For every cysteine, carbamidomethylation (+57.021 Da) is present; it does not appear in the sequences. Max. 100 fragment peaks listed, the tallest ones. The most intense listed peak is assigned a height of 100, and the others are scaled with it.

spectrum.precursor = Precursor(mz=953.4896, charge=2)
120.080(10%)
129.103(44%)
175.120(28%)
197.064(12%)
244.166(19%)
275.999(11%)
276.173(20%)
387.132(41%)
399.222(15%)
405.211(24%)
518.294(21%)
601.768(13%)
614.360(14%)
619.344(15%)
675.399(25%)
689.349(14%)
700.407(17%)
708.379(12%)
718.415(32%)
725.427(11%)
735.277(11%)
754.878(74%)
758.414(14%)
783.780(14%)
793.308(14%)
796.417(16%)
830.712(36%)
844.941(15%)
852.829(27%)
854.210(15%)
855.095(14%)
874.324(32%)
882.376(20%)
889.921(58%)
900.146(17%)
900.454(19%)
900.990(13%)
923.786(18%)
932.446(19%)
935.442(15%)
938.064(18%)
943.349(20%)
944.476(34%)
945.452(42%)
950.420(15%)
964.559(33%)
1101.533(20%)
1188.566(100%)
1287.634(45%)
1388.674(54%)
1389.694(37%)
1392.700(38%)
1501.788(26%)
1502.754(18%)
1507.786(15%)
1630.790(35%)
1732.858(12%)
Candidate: FKELTVSNNDINEAGVR - confident
Elemental formula: C81H132N24O29 | Calculated mass: 1904.9592 Da | Precursor error: +2.9 ppm | Matched intensity: 35% | Taxon: Homo sapiens | Specificity: one end was not made by the enzyme | Order not fixed by the main ion series: F1-K2, N8-D10, I11-V16
Peak identities: {"F immonium": 120.080, "y1": 175.120, "b2": 276.173, "b3": 405.211, "b4": 518.294, "b5": 619.344, "b6-H2O": 700.407, "b6": 718.415, "y7": 758.414, "p-H2O²⁺": 944.476, "y10": 1101.533, "y11": 1188.566, "y12": 1287.634, "y13": 1388.674, "y14": 1501.788, "y15": 1630.790}

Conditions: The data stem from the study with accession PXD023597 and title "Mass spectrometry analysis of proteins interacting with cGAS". Sample from Homo sapiens. Recorded for this sample: strain: HEK293A; material: cell lysate immunoprecipitate; extract: S-protein agarose pull-down, SDS-PAGE gel slices, trypsin digest. Enzyme used for proteolysis: trypsin. Run on LTQ Orbitrap Elite, fragmented with HCD.